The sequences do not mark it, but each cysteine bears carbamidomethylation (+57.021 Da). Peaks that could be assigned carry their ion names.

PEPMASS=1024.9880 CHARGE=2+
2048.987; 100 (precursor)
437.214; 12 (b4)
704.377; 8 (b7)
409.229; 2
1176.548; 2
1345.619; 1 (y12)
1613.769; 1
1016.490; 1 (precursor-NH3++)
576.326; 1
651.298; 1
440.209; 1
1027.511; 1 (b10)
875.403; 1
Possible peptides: {"VAHEPVAPPEDKESESEAK": 0.60}
Precursor neutral mass: 2047.961 Da

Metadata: Source species: Homo sapiens. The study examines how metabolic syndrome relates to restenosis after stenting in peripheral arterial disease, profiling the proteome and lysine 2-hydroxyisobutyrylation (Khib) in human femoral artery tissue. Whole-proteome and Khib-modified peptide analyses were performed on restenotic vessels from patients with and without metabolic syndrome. enzyme=trypsin. Measured on timsTOF Pro. These are deconvoluted peaks, so an ion of higher charge, the precursor included, can appear at its 1+ m/z.